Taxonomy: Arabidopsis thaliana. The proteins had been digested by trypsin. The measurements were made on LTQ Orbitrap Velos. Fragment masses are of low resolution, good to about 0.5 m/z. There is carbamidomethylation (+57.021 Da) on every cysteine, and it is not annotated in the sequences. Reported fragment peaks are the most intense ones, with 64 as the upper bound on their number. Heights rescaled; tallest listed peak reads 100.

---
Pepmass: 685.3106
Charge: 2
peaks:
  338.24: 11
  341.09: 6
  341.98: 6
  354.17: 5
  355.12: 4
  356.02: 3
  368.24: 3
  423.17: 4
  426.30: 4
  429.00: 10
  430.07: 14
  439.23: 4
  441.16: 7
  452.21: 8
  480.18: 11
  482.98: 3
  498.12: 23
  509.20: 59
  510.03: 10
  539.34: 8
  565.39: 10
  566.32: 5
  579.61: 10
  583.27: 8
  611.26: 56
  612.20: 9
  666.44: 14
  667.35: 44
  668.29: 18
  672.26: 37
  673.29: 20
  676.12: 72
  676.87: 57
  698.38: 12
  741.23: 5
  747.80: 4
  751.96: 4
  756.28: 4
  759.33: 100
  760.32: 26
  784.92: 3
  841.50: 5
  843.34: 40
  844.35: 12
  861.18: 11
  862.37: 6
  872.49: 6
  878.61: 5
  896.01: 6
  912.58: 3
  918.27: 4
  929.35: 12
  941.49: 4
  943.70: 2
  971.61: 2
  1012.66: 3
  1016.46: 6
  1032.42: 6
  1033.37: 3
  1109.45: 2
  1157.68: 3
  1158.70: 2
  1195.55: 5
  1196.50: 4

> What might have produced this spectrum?
[-17.0265]-QQNSGLSYGNYR
Confidence: almost certain
Alternative assignments: nothing close

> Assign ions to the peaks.
  338.24 y(2)
  452.21 y(3)
  509.20 y(4)
  672.26 y(5)
  759.33 y(6)
  872.49 y(7)
  929.35 y(8)
  1016.46 y(9)
  354.17 b(3)
  441.16 b(4)
  498.12 b(5)
  611.26 b(6)
  698.38 b(7)
  861.18 b(8)
  918.27 b(9)
  1032.42 b(10)
  1195.55 b(11)
  741.23 y(6)-H2O
  423.17 b(4)-H2O
  480.18 b(5)-H2O
  843.34 b(8)-H2O
  583.27 a(6)
  676.12 precursor-H2O++
  510.03 y(4) isotope
  612.20 b(6) isotope
  673.29 y(5) isotope
  760.32 y(6) isotope
  844.35 b(8)-H2O isotope
  862.37 b(8) isotope
  1033.37 b(10) isotope
  1196.50 b(11) isotope